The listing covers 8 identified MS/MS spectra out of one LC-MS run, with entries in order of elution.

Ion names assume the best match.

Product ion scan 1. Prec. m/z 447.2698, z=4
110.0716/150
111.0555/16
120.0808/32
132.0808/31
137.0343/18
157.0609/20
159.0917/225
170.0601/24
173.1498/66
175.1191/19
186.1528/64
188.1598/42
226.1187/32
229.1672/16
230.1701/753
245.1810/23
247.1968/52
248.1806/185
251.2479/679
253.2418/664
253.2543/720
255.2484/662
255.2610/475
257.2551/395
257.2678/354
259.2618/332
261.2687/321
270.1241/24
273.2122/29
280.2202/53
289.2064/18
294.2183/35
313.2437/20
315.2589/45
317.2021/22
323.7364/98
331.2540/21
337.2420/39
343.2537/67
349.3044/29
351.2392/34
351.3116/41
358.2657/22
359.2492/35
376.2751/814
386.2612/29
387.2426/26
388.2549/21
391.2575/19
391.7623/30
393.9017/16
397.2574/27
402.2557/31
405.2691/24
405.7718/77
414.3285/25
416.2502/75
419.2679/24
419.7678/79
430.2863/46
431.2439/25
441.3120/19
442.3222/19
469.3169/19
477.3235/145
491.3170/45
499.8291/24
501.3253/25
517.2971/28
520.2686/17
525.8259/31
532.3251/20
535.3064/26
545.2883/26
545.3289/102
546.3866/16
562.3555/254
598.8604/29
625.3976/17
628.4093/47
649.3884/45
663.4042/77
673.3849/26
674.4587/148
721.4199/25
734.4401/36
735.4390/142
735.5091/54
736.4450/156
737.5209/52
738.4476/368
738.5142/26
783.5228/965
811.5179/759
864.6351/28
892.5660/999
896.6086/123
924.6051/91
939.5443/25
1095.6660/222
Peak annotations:
- imm(H), 110.0716
- imm(W), 159.0917
- intact tag, 230.1701
- b1++, 294.2183
- y1-H2O, 358.2657
- y1-NH3, 359.2492
- y1, 376.2751
- b3-H2O++, 397.2574
- b5++, 491.3170
- y2-NH3, 545.3289
- y2, 562.3555
- y3-H2O, 673.3849
- b2, 674.4587
- a3, 783.5228
- b3, 811.5179
- a4, 896.6086
- b4, 924.6051
- b6, 1095.6660
Potential peptides:
1. [TMT6plex]-K[TMT6plex]SHLGNEWK[TMT6plex], probability 99%

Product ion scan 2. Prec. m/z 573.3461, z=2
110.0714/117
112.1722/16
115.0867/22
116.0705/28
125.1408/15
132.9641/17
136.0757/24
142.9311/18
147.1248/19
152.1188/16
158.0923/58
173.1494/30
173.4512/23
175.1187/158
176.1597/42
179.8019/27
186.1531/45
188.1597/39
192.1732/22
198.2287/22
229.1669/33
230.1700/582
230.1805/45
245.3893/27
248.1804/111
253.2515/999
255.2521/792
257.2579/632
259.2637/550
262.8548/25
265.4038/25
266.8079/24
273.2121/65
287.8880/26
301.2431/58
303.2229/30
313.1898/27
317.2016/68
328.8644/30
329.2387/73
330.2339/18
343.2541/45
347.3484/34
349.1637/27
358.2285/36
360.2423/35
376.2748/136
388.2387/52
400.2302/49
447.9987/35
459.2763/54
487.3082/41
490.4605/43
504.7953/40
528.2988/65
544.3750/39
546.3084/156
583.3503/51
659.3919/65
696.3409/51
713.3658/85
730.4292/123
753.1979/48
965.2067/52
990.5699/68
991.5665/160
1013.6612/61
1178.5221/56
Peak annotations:
- y1-NH3, 158.0923
- y1, 175.1187
- intact tag, 230.1700
- b1, 317.2016
- a2, 360.2423
- b2, 388.2387
- b3, 459.2763
- b4-H2O, 528.2988
- b4, 546.3084
- y5-NH3, 583.3503
- b5, 659.3919
- b6, 730.4292
Potential peptides:
1. [TMT6plex]-SAASLAQLR, probability 90%
Protein match: IST1-like protein (KIW84_012604, A0A9D5GWV3)
Position in protein: 463-471

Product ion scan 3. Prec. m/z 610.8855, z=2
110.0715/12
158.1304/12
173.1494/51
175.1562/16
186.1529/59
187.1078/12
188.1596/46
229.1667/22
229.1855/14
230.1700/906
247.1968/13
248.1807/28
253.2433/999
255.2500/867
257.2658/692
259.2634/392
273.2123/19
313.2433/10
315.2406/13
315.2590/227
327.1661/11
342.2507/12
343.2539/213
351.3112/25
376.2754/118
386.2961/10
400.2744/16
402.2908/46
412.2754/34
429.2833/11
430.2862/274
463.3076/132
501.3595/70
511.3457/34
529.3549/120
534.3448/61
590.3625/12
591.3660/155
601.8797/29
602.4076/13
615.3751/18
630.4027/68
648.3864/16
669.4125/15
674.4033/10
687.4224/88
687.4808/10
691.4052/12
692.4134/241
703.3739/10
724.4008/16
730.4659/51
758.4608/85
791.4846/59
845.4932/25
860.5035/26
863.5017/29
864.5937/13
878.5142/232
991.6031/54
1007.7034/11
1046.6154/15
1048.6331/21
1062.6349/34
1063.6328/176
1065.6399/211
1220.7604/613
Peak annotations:
- intact tag, 230.1700
- a1, 315.2590
- b1, 343.2539
- y1, 376.2754
- a2, 402.2908
- b2-H2O, 412.2754
- b2, 430.2862
- y2, 463.3076
- a3, 501.3595
- b3-H2O, 511.3457
- b3, 529.3549
- y3, 534.3448
- y4, 591.3660
- precursor-H2O++, 601.8797
- a4, 602.4076
- b4, 630.4027
- b5-H2O, 669.4125
- y5-H2O, 674.4033
- b5, 687.4224
- y5, 692.4134
- a6, 730.4659
- b6, 758.4608
- y6, 791.4846
- b7, 845.4932
- y7-H2O, 860.5035
- y7, 878.5142
- precursor, 1220.7604
Potential peptides:
1. [TMT6plex]-ISVTGASK[TMT6plex], probability 99%

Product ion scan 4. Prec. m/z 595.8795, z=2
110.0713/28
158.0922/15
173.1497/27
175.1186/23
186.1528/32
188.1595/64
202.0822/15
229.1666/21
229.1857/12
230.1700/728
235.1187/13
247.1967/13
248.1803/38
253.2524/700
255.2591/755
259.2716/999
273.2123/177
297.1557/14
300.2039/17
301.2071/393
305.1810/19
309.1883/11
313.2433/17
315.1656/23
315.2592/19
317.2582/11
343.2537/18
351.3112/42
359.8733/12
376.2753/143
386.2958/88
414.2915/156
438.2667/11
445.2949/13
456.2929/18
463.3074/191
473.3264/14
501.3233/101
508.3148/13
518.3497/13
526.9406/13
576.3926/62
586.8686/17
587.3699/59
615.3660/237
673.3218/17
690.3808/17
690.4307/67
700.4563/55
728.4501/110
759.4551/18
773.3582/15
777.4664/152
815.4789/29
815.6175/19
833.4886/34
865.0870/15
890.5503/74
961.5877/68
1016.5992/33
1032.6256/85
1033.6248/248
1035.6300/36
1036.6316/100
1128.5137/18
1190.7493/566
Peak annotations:
- intact tag, 230.1700
- a1, 273.2123
- internal ISN-H2O, 297.1557
- b1, 301.2071
- internal ISN, 315.1656
- y1, 376.2753
- a2, 386.2958
- b2, 414.2915
- y2-H2O, 445.2949
- y2, 463.3074
- a3, 473.3264
- b3, 501.3233
- y3, 576.3926
- precursor-H2O++, 586.8686
- precursor-NH3++, 587.3699
- b4, 615.3660
- y4, 690.4307
- a5, 700.4563
- b5, 728.4501
- y5-H2O, 759.4551
- y5, 777.4664
- b6, 815.4789
- y6, 890.5503
- precursor, 1190.7493
Potential peptides:
1. [TMT6plex]-AISNLSK[TMT6plex], probability 98%

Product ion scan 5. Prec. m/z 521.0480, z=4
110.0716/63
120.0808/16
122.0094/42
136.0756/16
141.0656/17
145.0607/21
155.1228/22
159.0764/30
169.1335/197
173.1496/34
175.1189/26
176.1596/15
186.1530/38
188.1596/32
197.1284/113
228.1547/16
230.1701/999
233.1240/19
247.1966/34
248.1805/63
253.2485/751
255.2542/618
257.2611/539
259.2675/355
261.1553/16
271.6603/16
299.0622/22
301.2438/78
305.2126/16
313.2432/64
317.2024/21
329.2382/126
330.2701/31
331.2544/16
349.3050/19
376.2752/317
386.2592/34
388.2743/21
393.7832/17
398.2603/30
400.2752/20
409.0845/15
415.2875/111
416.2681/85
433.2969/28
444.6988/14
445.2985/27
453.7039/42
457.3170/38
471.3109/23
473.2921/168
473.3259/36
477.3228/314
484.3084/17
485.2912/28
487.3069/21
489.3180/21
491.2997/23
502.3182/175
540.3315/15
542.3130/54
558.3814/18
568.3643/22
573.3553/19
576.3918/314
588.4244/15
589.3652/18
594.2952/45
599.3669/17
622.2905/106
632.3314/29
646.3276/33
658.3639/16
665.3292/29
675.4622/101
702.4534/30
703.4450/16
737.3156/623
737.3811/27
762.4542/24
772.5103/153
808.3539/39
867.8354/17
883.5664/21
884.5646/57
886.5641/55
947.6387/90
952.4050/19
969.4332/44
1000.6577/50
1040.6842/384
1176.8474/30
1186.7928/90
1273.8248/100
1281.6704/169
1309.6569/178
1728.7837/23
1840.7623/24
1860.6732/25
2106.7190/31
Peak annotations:
- intact tag, 230.1701
- a1, 301.2438
- b1, 329.2382
- y1, 376.2752
- a2, 388.2743
- b2-H2O, 398.2603
- internal SGC[+45.9877]D, 409.0845
- b2, 416.2681
- a3, 445.2985
- b3, 473.2921
- y2, 477.3228
- internal SGK[+229.1629]-H2O, 484.3084
- internal SGK[+229.1629], 502.3182
- y3-H2O, 558.3814
- internal ASGK[+229.1629], 573.3553
- y3, 576.3918
- a4, 594.2952
- internal SGK[+229.1629]P, 599.3669
- b4, 622.2905
- b9-H2O++, 646.3276
- y4, 675.4622
- b5, 737.3156
- y5, 772.5103
- b6, 808.3539
- b8, 952.4050
- y7, 1186.7928
- y8, 1273.8248
- a9, 1281.6704
- b9, 1309.6569
Potential peptides:
1. [+229.1629]-VSGC[+45.9877]DASGK[+229.1629]PVVTK[+229.1629], probability 90%

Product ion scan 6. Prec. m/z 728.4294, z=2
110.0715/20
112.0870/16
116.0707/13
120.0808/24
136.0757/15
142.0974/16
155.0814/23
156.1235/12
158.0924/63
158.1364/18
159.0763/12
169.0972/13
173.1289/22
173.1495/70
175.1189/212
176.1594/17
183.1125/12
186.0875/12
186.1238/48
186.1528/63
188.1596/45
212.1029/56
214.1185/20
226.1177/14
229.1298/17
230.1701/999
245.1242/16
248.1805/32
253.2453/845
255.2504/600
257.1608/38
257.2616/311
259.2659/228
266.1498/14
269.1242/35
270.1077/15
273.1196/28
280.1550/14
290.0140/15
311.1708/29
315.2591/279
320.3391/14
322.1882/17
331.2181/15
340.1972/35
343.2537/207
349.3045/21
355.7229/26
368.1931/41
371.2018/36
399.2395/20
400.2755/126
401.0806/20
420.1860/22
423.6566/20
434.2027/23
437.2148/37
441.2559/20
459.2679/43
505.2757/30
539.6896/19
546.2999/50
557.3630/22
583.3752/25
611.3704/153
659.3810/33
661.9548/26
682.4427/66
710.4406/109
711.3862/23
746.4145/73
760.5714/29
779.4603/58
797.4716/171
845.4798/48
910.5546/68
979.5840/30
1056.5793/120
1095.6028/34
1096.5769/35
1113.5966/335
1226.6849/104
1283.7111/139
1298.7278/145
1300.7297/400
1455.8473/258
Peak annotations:
- imm(R-NH3), 112.0870
- y1-NH3, 158.0924
- y1, 175.1189
- intact tag, 230.1701
- y2-NH3, 257.1608
- internal GPN, 269.1242
- internal SAN, 273.1196
- internal PNV, 311.1708
- a1, 315.2591
- b1, 343.2537
- internal GPNV, 368.1931
- y3-NH3, 371.2018
- b2, 400.2755
- y4-H2O, 441.2559
- y4, 459.2679
- y5, 546.2999
- a4, 583.3752
- b4, 611.3704
- y6, 659.3810
- a5, 682.4427
- b5, 710.4406
- y7, 746.4145
- b6-H2O, 779.4603
- b6, 797.4716
- y8, 845.4798
- b7, 910.5546
- b8-H2O, 979.5840
- y10, 1056.5793
- y11-NH3, 1096.5769
- y11, 1113.5966
- precursor, 1455.8473
Potential peptides:
1. [TMT6plex]-IGPNVSISANVR, probability 99%
Protein match: Uncharacterized protein (KIW84_012013, A0A9D5BGI8)
Position in protein: 314-325

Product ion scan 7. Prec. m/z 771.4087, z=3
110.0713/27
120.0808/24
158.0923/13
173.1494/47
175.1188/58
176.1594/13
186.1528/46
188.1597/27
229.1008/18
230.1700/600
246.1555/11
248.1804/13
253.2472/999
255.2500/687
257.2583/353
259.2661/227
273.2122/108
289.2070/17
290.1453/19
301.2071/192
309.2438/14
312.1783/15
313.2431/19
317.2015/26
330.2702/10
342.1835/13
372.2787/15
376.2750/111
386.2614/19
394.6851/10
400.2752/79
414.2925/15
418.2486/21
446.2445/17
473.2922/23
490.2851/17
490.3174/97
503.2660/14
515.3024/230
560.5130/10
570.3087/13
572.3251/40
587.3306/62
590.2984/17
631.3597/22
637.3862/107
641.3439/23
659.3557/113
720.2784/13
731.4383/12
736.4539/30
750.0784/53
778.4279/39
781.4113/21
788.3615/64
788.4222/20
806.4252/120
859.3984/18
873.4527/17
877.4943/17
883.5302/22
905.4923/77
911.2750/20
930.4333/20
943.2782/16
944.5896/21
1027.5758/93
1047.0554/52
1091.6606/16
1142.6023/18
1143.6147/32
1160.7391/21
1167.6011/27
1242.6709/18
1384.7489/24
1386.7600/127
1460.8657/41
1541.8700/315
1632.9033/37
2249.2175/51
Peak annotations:
- imm(F), 120.0808
- y1-NH3, 158.0923
- y1, 175.1188
- intact tag, 230.1700
- y2, 246.1555
- a1, 289.2070
- b1, 317.2015
- a2, 418.2486
- b2, 446.2445
- y4, 490.2851
- b3, 503.2660
- y5-NH3, 570.3087
- y5, 587.3306
- b4, 590.2984
- precursor-CH4SO+++, 750.0784
- b6-CH4SO, 788.3615
- b7-CH4SO, 859.3984
- b8-CH4SO, 930.4333
- y6, 944.5896
- y7, 1091.6606
- y11, 1460.8657
Potential peptides:
1. [TMT6plex]-SEGSM[Oxidation]DAANLFK[TMT6plex]PMLAR, probability 90%
Protein match: Chaperone protein ClpB1 (KIW84_041651, A0A9D4XAN9)
Position in protein: 290-306
Probably mixed in: [TMT6plex]-AVDGSFVFNK[TMT6plex] (2+, m/z 771.44): y1 376.2750, b2 400.2752, y2 490.3174, b3 515.3024, b4 572.3251, y3 637.3862, b5 659.3557, y4 736.4539, b6 806.4252, b7 905.4923, y7 1027.5758, y8 1142.6023

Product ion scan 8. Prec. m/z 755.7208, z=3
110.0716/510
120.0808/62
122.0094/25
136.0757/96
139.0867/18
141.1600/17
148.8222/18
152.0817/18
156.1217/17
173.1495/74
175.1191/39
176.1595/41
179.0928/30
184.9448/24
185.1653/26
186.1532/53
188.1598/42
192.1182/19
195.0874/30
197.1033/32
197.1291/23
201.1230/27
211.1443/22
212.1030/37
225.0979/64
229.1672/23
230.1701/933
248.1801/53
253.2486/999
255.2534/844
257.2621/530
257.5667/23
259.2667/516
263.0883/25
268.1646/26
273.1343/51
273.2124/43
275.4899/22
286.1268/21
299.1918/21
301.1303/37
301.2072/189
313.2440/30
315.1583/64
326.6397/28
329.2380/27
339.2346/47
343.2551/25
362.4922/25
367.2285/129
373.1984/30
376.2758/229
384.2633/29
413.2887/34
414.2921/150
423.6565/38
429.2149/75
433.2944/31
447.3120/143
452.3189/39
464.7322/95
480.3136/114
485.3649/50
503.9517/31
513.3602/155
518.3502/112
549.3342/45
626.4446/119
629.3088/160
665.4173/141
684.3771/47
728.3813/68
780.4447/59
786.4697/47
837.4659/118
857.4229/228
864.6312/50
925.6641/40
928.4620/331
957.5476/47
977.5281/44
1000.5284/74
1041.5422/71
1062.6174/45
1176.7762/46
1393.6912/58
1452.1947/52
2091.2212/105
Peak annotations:
- imm(H), 110.0716
- imm(F), 120.0808
- imm(Y), 136.0757
- intact tag, 230.1701
- b3++, 315.1583
- a1, 339.2346
- b1, 367.2285
- y1, 376.2758
- b5++, 429.2149
- y2, 447.3120
- a2, 452.3189
- b6++, 464.7322
- b2, 480.3136
- y3, 518.3502
- b3, 629.3088
- y4, 665.4173
- b4, 728.3813
- y5, 780.4447
- y6, 837.4659
- b5, 857.4229
- b6, 928.4620
- y7, 1000.5284
- b7, 1041.5422
Potential peptides:
1. [+229.1629]-HLC[+45.9877]VEAISHYGDFAAK[+229.1629], probability 90%
Protein match: NAD-dependent epimerase/dehydratase domain-containing protein (KIW84_063590, A0A9D4W9Y0)
Position in protein: 268-283

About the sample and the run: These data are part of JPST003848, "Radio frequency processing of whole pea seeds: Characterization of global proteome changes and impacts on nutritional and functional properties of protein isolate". The sample was prepared from Lathyrus oleraceus subsp. oleraceus. Protease for the digest: trypsin. MS used: Q Exactive.